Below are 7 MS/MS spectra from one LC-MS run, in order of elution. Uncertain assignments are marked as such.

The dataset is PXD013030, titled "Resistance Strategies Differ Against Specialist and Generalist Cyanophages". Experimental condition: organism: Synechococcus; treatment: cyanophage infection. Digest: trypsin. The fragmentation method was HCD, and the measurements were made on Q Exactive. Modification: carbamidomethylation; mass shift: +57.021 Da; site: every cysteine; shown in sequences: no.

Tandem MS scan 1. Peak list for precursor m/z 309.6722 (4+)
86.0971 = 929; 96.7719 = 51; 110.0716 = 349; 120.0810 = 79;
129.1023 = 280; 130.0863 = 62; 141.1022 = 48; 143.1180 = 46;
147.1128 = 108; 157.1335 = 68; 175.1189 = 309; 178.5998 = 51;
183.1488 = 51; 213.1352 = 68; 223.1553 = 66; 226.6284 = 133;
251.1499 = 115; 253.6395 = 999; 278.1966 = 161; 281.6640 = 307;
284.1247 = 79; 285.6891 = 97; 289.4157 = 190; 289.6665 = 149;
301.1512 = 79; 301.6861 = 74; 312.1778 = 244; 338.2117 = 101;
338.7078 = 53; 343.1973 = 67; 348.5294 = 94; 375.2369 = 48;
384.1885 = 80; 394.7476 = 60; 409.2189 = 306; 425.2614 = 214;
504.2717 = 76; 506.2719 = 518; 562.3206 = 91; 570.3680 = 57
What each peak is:
175.12: y1 +R
312.18: y2 +H
425.26: y3 +I
213.14: y3^2+
562.32: y4 +H
281.66: y4^2+
394.75: y6^2+ +LL
301.15: b3 +KN(deam)G
284.12: b3-17
384.19: b4-64
223.16: LH-28 internal
251.15: LH internal
86.10: L/I immonium
110.07: H immonium
Likeliest peptide: KN(deam)GM(ox)LLHIHR
Conf.: 95%
Close rivals: none close
Chemical formula: C53H90N18O14S; Calculated monoisotopic mass: 1234.6605 Da; Residues whose order the peaks leave open: K1-G3

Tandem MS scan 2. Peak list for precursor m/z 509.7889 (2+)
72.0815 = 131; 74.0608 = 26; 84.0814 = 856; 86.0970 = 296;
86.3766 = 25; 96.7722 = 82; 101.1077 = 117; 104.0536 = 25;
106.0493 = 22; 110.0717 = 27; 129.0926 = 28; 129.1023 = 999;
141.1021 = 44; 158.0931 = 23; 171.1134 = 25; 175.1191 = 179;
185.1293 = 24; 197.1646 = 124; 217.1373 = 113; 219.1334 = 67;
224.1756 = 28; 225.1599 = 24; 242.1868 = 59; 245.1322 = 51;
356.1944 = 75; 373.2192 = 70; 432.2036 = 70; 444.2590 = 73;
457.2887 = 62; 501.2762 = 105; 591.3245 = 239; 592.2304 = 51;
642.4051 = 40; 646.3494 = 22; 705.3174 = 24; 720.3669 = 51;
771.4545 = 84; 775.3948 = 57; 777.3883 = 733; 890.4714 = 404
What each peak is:
175.12: y1 +R
373.22: y3 +PT
444.26: y4 +A
591.32: y5 +F
720.37: y6 +E
777.39: y7 +G
890.47: y8 +L
242.19: b2 +KL
646.35: b6
158.09: y1-17
356.19: y3-17
224.18: b2-18
225.16: b2-17
101.11: a1
501.28: precursor-17^2+
171.11: LG internal
74.06: T immonium
84.08: K-17 immonium
86.10: L/I immonium
Likeliest peptide: KLGEFAPTR
Conf.: 99%
Close rivals: none close
Chemical formula: C46H75N13O13; Calculated monoisotopic mass: 1017.5607 Da; Termini: one end was not made by the enzyme; Residues whose order the peaks leave open: P7-T8

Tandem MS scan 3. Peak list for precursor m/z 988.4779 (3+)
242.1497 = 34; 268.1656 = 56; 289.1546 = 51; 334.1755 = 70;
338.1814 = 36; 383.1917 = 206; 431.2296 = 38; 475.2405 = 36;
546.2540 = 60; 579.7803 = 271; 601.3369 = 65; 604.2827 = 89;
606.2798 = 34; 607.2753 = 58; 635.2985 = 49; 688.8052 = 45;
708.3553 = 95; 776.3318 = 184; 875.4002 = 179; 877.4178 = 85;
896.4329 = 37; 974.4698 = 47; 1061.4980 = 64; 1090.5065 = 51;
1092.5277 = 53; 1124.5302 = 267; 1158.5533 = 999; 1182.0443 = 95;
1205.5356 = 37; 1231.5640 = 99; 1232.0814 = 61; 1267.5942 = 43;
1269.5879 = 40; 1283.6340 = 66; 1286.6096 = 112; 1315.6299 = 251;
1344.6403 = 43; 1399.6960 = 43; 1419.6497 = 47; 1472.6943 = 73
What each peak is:
338.18: y2 +YR
475.24: y3 +H
604.28: y4 +E
776.33: y6 +GD
875.40: y7 +V
974.47: y8 +V
1158.55: y10 +P(ox)A
579.78: y10^2+
1286.61: y11 +Q
1399.70: y12 +L
1124.53: y20^2+
1182.04: y21^2+ +D
1315.63: y24^2+ +PAV
877.42: y24^3+
334.18: b3 +GIY
431.23: b4 +P
601.34: b6 +AV
1269.59: y11-17
635.30: y11-17^2+
1092.53: y20-64^2+
242.15: LQ internal
268.17: PAV internal
383.19: PAVD internal
Likeliest peptide: GIYPAVDPLDSTSTM(ox)LQP(ox)AVVGDEHYR
Conf.: 55%
Close rivals: GIYPAVDP(ox)LDSTSTMLQP(ox)AVVGDEHYR (prob. 5%)
The peaks do not settle the modification site.

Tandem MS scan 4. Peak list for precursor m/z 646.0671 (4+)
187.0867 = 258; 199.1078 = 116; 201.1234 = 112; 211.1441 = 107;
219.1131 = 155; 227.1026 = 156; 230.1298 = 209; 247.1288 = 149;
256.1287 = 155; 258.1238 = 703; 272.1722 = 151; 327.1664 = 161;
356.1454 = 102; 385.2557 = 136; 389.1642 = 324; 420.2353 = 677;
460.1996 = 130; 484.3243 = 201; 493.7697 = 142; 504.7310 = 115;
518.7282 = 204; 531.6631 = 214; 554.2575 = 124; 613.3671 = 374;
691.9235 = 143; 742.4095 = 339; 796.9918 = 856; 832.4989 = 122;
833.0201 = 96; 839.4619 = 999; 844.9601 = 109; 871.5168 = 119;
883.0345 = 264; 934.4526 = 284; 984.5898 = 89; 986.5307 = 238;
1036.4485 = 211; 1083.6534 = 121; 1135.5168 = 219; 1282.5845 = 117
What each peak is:
272.17: y2 +PR
385.26: y3 +L
484.32: y4 +V
613.37: y5 +E
742.41: y6 +E
839.46: y7 +P
420.24: y7^2+
986.53: y8 +F
493.77: y8^2+
258.12: b2 +AW
389.16: b3 +M
460.20: b4 +A
230.13: a2
199.11: PE-28 internal
211.14: LP internal
227.10: PE internal
356.15: PEE internal
Likeliest peptide: AWMAPADQPHENFVFPEEVLPR via the M+1 peak
Conf.: 90%
Close rivals: none close
Chemical formula: C119H170N30O33S; Calculated monoisotopic mass: 2579.2267 Da; Residues whose order the peaks leave open: A1-W2, P5-V14, P21-R22

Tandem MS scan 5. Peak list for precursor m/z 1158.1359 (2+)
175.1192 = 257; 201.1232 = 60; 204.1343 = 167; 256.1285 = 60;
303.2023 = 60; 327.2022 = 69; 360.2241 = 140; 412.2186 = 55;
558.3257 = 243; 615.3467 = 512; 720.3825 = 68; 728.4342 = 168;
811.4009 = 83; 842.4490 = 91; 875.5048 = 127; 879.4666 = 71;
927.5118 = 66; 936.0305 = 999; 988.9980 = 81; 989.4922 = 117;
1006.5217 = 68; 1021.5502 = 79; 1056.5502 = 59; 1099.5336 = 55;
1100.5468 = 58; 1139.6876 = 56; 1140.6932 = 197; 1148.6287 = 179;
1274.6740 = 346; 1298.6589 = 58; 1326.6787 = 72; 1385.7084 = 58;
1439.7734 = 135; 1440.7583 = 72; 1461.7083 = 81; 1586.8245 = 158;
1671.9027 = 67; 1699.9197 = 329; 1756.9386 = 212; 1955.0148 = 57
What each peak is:
204.13: y2 +GK
303.20: y3 +V
360.22: y4 +G
558.33: y6 +PT
615.35: y7 +G
728.43: y8 +L
875.50: y9 +F
936.03: y18^2+
811.40: b8
1021.55: b10 +PI
1326.68: b13 +ASF
1439.77: b14 +L
720.38: b14^2+
1586.82: b15 +F
1699.92: b16 +L
1756.94: b17 +G
927.51: b18^2+ +P
1955.01: b19 +T
1006.52: b20^2+ +G
1148.63: precursor-18^2+
201.12: LS internal
256.13: GPT internal
412.22: PTGVG internal
Likeliest peptide: AGLSDPNRPIASFLFLGPTGVGK via the M+1 peak
Conf.: 90%
Close rivals: AGLSDPNRPIASFIFLGPTGVGK via the M+1 peak (prob. 5%)
The I/L forms fit the peaks equally well.
Chemical formula: C106H168N28O30; Calculated monoisotopic mass: 2313.2481 Da; Residues whose order the peaks leave open: A1-D5, P6-R8, P9-I10, A11-F13, G22-K23

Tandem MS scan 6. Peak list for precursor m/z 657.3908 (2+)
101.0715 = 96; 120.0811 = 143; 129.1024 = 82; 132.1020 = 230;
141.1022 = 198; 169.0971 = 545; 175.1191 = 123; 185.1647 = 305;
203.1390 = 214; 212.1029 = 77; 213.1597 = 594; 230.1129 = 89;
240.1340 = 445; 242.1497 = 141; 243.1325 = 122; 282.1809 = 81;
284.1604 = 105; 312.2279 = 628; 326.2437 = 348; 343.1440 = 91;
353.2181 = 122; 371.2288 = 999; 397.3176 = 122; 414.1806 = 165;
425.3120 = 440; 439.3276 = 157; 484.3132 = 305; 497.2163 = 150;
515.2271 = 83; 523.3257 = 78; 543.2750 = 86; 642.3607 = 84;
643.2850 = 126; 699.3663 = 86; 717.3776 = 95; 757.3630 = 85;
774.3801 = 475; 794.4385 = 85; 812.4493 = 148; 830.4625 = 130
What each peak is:
132.10: y1 +L
203.14: y2 +A
371.23: y4 +PA
484.31: y5 +L
717.38: b8
830.46: b9 +L
353.22: y4-18
284.16: b3-18
543.28: b6-18
699.37: b8-18
812.45: b9-18
240.13: PAA internal
282.18: LPA internal
Likeliest peptide: TSITSAVGLLPAAL
Conf.: 90%
Close rivals: none close
Chemical formula: C59H104N14O19; Calculated monoisotopic mass: 1312.7602 Da; Termini: one end was not made by the enzyme; Residues whose order the peaks leave open: T1-G8, P11-A12

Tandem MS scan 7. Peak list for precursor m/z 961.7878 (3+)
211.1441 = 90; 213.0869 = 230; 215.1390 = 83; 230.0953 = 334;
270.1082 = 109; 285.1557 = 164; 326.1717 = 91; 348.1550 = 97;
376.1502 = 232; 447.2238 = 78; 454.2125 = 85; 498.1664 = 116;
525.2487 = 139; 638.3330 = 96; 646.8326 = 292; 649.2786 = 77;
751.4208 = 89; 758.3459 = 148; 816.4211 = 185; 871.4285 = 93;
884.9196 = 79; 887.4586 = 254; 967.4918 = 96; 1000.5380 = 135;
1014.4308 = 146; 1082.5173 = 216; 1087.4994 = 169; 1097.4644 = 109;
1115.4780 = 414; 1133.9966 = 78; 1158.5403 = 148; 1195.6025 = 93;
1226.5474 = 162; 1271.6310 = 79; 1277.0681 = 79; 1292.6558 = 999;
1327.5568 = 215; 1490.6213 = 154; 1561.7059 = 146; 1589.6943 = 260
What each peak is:
454.21: y3 +CFK
525.25: y4 +A
638.33: y5 +L
751.42: y6 +L
967.49: y8 +TD
1082.52: y9 +D
1195.60: y10 +L
1292.66: y11 +P
646.83: y11^2+
1014.43: b7
1115.48: b8 +T
1327.56: b10 +PD
1490.62: b11 +Y
1589.69: b12 +V
1097.46: b8-18
1561.71: a12
211.14: PL internal
213.09: PD internal
326.17: PLD internal
376.15: PDY internal
Likeliest peptide: EYRDTYWTPDYVPLDTDLLACFK via the M+2 peak
Conf.: 99%
Close rivals: none close
Chemical formula: C133H189N29O41S; Calculated monoisotopic mass: 2880.3316 Da; Residues whose order the peaks leave open: E1-W7, P9-D10, T16-D17, C21-K23